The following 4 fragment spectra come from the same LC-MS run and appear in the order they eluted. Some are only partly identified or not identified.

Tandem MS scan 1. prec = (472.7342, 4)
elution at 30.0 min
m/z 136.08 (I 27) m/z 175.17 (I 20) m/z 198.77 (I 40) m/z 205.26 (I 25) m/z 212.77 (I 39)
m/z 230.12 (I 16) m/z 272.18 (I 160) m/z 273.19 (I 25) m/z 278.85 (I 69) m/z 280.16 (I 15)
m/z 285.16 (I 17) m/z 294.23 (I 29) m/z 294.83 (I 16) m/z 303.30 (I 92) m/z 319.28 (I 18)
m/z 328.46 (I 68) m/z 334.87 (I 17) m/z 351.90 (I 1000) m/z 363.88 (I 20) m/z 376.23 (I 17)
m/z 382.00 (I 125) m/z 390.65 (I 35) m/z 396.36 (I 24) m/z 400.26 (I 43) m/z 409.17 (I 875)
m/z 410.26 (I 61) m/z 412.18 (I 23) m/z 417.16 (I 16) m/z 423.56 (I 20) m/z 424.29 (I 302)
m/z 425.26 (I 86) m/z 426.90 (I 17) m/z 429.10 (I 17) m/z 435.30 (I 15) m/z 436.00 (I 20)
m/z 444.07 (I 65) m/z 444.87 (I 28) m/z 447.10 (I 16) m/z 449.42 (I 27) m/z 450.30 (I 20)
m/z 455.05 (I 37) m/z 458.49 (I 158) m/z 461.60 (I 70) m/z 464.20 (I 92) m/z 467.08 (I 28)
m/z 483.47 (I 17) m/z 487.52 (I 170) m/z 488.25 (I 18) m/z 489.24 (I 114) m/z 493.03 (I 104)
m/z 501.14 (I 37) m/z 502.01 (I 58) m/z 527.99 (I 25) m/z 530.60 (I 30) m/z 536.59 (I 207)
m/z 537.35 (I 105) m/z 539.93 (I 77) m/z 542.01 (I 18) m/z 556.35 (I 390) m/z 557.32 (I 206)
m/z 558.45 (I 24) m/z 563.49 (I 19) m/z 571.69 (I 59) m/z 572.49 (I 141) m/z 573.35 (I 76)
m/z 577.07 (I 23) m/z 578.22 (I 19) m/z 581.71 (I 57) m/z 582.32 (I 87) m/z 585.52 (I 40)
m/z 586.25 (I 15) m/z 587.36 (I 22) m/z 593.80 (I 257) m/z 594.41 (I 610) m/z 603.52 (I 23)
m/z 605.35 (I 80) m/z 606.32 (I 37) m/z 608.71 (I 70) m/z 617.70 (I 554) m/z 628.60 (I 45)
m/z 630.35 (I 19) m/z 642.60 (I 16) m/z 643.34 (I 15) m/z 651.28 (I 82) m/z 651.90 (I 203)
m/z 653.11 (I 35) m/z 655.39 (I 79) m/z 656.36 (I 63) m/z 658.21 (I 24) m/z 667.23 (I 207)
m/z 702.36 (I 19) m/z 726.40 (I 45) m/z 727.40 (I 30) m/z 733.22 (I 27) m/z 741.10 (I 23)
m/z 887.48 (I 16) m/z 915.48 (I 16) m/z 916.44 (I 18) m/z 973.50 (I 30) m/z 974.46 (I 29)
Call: (tmt)-GHYN(deam)NVSC(cam)AVFHPR (confidence 98%)
Modifications: a TMT 6/10/11-plex tag on the N-terminus, deamidation on N4 and carbamidomethylation on C8
Molecular formula: C80[13C]4H123N24[15N]O23S
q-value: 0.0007
From protein: Coatomer subunit alpha (COPA, P53621)
Residues whose order the peaks leave open: G1-H2, S7-C8
Annotation:
| m/z | ion |
|---|---|
| 136.08 | imm. Y |
| 175.17 | y1 |
| 272.18 | y2 |
| 351.90 | b4(2+) |
| 409.17 | y3 |
| 410.26 | y3 13C |
| 424.29 | b2 |
| 425.26 | b2 13C |
| 458.49 | b6(2+) |
| 487.52 | y8(2+) |
| 489.24 | y12(3+) |
| 493.03 | b7-18(2+) |
| 536.59 | y9(2+) |
| 556.35 | y4 |
| 587.36 | b3 |
| 593.80 | y10(2+) |
| 617.70 | b9(2+) |
| 651.28 | y11(2+) |
| 655.39 | y5 |
| 667.23 | b10(2+) |
| 726.40 | y6 |
| 973.50 | y8 |

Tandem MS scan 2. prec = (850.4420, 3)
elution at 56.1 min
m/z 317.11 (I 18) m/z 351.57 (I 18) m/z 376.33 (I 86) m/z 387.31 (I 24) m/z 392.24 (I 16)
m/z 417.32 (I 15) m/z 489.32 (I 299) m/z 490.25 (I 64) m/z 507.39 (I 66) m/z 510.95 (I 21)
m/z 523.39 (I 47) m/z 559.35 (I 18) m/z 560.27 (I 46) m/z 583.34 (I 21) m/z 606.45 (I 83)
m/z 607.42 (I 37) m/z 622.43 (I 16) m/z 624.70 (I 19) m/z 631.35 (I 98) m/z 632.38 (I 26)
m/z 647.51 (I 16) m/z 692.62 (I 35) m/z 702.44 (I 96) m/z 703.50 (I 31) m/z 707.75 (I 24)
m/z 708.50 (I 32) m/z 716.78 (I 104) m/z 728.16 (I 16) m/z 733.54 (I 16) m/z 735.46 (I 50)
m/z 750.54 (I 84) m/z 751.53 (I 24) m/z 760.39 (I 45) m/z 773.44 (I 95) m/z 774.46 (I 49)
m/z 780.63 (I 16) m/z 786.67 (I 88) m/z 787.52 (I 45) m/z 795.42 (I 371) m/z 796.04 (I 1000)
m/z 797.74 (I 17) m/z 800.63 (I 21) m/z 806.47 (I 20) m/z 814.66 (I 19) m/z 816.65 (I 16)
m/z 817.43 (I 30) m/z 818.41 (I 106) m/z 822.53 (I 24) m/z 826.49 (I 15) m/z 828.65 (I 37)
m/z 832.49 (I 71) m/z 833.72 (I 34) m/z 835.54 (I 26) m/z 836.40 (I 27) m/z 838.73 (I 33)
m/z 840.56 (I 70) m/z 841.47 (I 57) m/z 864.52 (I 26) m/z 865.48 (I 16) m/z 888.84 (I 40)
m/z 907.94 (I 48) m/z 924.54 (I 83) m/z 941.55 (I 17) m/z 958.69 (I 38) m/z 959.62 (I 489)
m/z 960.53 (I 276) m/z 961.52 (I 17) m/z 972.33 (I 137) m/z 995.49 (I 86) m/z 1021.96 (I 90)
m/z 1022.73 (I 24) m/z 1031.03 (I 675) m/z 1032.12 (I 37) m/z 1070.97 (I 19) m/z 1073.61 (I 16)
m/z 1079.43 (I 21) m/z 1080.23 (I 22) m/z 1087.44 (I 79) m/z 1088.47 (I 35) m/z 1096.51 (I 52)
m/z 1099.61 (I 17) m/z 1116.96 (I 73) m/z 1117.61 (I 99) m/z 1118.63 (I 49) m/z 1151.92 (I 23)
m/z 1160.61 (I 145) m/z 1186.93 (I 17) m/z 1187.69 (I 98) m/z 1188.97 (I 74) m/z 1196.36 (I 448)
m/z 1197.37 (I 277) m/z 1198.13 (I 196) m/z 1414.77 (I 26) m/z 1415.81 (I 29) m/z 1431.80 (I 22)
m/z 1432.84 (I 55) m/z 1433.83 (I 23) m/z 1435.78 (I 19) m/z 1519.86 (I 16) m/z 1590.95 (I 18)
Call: (tmt)-SGDAAAAADASPSLN(deam)REEVMK(tmt) (confidence 90%)
Modifications: a TMT 6/10/11-plex tag on the N-terminus, deamidation on N15 and a TMT 6/10/11-plex tag on K21
Molecular formula: C100[13C]8H179N27[15N]2O39S
From protein: Erythroid differentiation-related factor 1 (EDRF1, Q3B7T1)
Residues whose order the peaks leave open: S1-D3, A8-D9, P12-L14
Annotation:
| m/z | ion |
|---|---|
| 376.33 | y1 |
| 489.32 | b3 |
| 490.25 | b3 13C |
| 507.39 | y2 |
| 510.95 | y6(2+) |
| 560.27 | b4 |
| 606.45 | y3 |
| 607.42 | y3 13C |
| 631.35 | b5 |
| 632.38 | b5 13C |
| 702.44 | b6 |
| 703.50 | b6 13C |
| 716.78 | y10(2+) |
| 735.46 | y4 |
| 760.39 | y11(2+) |
| 773.44 | b7 |
| 774.46 | b7 13C |
| 796.04 | y12(2+) |
| 864.52 | y5 |
| 865.48 | y5 13C |
| 907.94 | b17(2+) |
| 924.54 | y15(2+) |
| 959.62 | b9 |
| 960.53 | b9 13C |
| 972.33 | b18(2+) |
| 995.49 | y17(2+) |
| 1021.96 | b19(2+) |
| 1031.03 | y18(2+) |
| 1414.77 | b14 |
| 1415.81 | y10-17 |
| 1432.84 | y10 |
| 1433.83 | y10 13C |
| 1519.86 | y11 |

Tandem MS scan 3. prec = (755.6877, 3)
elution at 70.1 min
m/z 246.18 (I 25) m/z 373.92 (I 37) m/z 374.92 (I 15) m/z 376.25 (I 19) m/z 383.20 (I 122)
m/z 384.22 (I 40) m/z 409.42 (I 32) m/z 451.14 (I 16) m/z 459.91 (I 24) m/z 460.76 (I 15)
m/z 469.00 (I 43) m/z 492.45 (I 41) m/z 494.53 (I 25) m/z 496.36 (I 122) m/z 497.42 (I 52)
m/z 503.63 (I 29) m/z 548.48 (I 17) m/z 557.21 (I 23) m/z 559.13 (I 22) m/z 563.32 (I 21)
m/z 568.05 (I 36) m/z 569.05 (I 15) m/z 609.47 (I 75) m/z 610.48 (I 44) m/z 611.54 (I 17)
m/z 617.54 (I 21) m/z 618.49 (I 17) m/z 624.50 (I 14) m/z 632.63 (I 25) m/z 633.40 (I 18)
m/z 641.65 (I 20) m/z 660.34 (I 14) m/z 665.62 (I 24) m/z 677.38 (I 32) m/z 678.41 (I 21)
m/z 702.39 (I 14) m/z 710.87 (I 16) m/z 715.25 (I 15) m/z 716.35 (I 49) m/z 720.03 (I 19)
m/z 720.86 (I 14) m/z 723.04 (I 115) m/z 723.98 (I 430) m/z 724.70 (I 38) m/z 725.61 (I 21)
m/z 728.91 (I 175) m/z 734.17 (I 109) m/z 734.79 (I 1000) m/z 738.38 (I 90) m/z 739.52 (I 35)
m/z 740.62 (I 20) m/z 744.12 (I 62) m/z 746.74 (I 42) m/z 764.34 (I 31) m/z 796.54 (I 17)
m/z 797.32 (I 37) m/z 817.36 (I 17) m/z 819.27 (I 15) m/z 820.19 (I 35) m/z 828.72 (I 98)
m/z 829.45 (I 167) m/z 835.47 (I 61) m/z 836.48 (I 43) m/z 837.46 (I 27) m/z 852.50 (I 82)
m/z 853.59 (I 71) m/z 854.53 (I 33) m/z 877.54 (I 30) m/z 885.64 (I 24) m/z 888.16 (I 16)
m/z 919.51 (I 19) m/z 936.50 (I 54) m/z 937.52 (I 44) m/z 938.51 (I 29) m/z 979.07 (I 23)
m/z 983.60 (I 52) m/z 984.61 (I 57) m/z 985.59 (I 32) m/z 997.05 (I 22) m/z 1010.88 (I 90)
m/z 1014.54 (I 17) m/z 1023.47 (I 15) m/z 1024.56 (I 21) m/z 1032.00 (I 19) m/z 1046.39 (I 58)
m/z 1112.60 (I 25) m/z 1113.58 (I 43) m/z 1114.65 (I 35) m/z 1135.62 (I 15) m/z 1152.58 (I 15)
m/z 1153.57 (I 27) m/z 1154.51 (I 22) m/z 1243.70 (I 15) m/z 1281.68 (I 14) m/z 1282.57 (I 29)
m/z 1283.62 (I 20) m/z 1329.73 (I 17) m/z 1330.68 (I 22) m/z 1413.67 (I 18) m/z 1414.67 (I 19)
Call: (tmt)-M(ox)DANSATSEEMN(deam)EIIHAR (confidence 55%); (tmt)-M(ox)DAN(deam)SATSEEMNEIIHAR (confidence 25%); (tmt)-M(ox)DANSATSEEMNEIIHAR selected as M+1 (confidence 10%)
From protein: Origin recognition complex subunit 3 (ORC3, Q9UBD5)
Annotation for the leading candidate:
| m/z | ion |
|---|---|
| 246.18 | y2 |
| 383.20 | y3 |
| 384.22 | y3 13C |
| 492.45 | b2 |
| 496.36 | y4 |
| 497.42 | y4 13C |
| 563.32 | b3 |
| 609.47 | y5 |
| 665.62 | y11(2+) |
| 677.38 | b4 |
| 738.38 | y6 |
| 739.52 | y6 13C |
| 828.72 | b13(2+) |
| 885.64 | b14(2+) |
| 936.50 | b7 |
| 984.61 | y8 |
| 985.59 | y8 13C |
| 1010.88 | b16(2+) |
| 1113.58 | y9 |
| 1114.65 | y9 13C |
| 1152.58 | b9 |
| 1329.73 | y11 |

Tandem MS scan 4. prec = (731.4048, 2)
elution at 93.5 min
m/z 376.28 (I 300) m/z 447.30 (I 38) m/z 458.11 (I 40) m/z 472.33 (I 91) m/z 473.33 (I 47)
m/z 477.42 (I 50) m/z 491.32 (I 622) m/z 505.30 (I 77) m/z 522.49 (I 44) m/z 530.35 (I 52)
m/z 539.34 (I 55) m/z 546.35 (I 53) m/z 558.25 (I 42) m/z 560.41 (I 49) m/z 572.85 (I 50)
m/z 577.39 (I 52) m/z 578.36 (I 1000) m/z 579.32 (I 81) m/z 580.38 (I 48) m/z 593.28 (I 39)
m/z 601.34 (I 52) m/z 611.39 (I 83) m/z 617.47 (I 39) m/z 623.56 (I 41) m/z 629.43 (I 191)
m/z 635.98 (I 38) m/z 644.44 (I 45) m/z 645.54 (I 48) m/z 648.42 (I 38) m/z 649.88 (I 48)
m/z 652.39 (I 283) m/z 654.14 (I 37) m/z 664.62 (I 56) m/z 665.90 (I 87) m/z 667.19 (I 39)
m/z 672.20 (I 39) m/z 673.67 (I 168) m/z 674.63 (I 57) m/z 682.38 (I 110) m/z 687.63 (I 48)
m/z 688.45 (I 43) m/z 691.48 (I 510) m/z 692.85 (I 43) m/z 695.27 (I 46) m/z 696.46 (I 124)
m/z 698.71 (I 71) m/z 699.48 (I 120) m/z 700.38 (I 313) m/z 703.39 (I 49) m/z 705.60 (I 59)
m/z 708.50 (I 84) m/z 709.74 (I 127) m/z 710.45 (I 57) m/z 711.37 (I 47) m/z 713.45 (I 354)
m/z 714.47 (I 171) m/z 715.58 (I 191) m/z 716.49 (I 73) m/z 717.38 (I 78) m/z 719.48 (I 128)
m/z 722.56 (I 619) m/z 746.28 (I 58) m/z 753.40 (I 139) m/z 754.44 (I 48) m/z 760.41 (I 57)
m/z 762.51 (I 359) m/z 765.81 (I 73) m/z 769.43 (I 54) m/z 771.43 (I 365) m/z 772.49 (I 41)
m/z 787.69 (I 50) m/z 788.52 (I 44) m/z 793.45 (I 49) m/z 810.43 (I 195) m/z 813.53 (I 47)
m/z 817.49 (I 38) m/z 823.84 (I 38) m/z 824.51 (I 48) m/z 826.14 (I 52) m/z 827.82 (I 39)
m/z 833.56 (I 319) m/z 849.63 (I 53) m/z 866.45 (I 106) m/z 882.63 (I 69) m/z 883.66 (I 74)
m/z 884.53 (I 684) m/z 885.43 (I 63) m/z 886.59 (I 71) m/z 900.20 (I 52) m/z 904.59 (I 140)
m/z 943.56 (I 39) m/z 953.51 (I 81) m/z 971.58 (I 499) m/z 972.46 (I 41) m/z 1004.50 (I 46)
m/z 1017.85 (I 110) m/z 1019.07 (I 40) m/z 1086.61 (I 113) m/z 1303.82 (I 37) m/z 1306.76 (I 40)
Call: SEVELAAALSDK(tmt) (confidence 99%)
Modifications: a TMT 6/10/11-plex tag on K12
Molecular formula: C60[13C]4H109N14[15N]O23
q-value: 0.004
From protein: Lamin-B2 (LMNB2, Q03252)
Residues whose order the peaks leave open: S1-E4
Annotation:
| m/z | ion |
|---|---|
| 376.28 | y1 |
| 491.32 | y2 |
| 530.35 | a5 |
| 558.25 | b5 |
| 560.41 | y3-18 |
| 578.36 | y3 |
| 579.32 | y3 13C |
| 601.34 | a6 |
| 611.39 | b6-18 |
| 629.43 | b6 |
| 682.38 | b7-18 |
| 691.48 | y4 |
| 700.38 | b7 |
| 722.56 | precursor-18(2+) |
| 753.40 | b8-18 |
| 754.44 | b8-18 13C |
| 762.51 | y5 |
| 771.43 | b8 |
| 772.49 | b8 13C |
| 833.56 | y6 |
| 866.45 | b9-18 |
| 884.53 | b9 |
| 885.43 | b9 13C |
| 886.59 | y7-18 |
| 904.59 | y7 |
| 943.56 | a10 |
| 953.51 | b10-18 |
| 971.58 | b10 |
| 972.46 | b10 13C |
| 1017.85 | y8 |
| 1086.61 | b11 |

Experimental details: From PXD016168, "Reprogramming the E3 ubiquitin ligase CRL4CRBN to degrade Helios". Derived from Homo sapiens. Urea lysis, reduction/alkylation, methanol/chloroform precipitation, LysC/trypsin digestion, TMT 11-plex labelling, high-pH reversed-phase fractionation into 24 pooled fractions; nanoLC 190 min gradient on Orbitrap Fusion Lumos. Sample conditions: run type: fraction series; strain: Jurkat; material: cells; health: T-cell acute lymphoblastic leukemia cell line; time: 4 hours; tmt channels: vehicle (DMSO) x3, ALV1 1 µM, ALV2 1 µM; fraction: 10. enzyme=trypsin. The instrument in this experiment was Orbitrap Fusion Lumos; ions were fragmented by CID. Fragment masses are of low resolution, good to about 0.5 m/z.